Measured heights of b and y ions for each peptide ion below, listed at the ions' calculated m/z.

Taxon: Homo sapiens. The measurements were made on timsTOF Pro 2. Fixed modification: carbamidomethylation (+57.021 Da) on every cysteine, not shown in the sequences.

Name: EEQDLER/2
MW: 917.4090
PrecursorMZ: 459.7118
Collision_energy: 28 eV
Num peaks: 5
304.162 88 y2
417.246 100 y3
532.273 57 y4
660.331 63 y5
789.374 29 y6

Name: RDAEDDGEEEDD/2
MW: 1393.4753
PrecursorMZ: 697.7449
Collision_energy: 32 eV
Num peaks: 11
249.072 20 y2
378.114 42 y3
472.215 55 b4
507.157 48 y4
587.242 57 b5
693.221 20 y6
702.269 60 b6
759.290 48 b7
888.333 100 b8
1017.376 10 b9
1146.418 21 b10

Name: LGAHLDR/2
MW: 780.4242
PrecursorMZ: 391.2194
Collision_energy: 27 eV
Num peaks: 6
290.146 28 y2
379.209 30 b4
403.230 73 y3
540.289 54 y4
611.326 57 y5
668.347 100 y6

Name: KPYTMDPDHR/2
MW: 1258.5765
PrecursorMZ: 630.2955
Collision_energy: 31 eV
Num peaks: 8
226.155 90 b2
312.178 81 y2
524.258 23 y4
621.307 100 b5
736.333 19 b6
770.325 83 y6
948.413 62 b8
1034.436 48 y8

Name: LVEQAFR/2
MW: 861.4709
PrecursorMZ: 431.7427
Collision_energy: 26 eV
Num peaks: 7
213.160 3 b2
322.187 4 y2
342.202 9 b3
393.224 20 y3
521.283 35 y4
650.326 100 y5
749.394 29 y6

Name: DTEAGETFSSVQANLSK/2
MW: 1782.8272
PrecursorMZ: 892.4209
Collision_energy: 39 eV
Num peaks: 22
234.145 12 y2
346.124 52 b3
347.229 29 y3
417.162 53 b4
461.272 65 y4
474.183 73 b5
532.309 32 y5
603.226 64 b6
660.367 100 y6
704.273 37 b7
759.436 62 y7
846.468 29 y8
851.342 28 b8
933.500 78 y9
938.374 13 b9
1025.406 14 b10
1080.568 27 y10
1181.616 42 y11
1310.659 6 y12
1323.570 26 b13
1367.680 7 y13
1438.717 6 y14

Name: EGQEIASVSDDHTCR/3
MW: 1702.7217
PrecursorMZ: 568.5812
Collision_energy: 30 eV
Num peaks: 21
315.130 29 b3
335.150 41 y2
402.159 27 y6++
436.197 40 y3
444.173 33 b4
445.675 50 y7++
495.209 33 y8++
538.725 100 y9++
557.257 20 b5
573.256 28 y4
574.243 94 y10++
630.786 67 y11++
688.283 57 y5
695.307 50 y12++
715.326 39 b7
759.336 41 y13++
803.310 22 y6
890.342 43 y7
989.411 8 y8
1076.443 37 y9
1147.480 40 y10

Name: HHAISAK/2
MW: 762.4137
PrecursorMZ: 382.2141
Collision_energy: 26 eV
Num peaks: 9
275.125 31 b2
305.182 78 y3
346.162 64 b3
418.266 42 y4
459.246 100 b4
489.303 66 y5
546.278 34 b5
617.315 48 b6
626.362 67 y6

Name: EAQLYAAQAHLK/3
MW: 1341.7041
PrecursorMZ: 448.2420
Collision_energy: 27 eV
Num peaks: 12
260.197 55 y2
329.146 48 b3
397.256 61 y3
442.230 60 b4
451.248 27 y8++
468.293 55 y4
596.352 65 y5
605.293 34 b5
667.389 80 y6
738.426 100 y7
901.489 32 y8
1014.573 29 y9

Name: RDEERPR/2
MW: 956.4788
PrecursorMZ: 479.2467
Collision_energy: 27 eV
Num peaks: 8
272.135 96 b2
272.172 64 y2
428.273 83 y3
530.221 47 b4
557.315 70 y4
686.322 21 b5
686.358 100 y5
801.385 21 y6

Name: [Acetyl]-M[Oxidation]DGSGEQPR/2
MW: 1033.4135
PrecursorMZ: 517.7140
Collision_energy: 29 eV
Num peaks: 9
272.172 47 y2
305.080 39 b2
362.102 39 b3
400.230 45 y3
529.273 41 y4
586.294 57 y5
673.326 44 y6
730.348 90 y7
845.375 100 y8

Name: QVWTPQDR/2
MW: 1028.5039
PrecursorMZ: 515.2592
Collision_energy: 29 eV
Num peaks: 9
228.134 7 b2
290.146 30 y2
414.214 24 b3
418.204 29 y3
515.257 100 y4
515.261 22 b4
616.305 77 y5
802.384 59 y6
901.453 17 y7

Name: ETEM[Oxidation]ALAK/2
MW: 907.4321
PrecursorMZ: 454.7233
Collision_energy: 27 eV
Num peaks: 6
218.150 63 y2
331.234 97 y3
402.271 71 y4
549.307 67 y5
678.349 100 y6
779.397 55 y7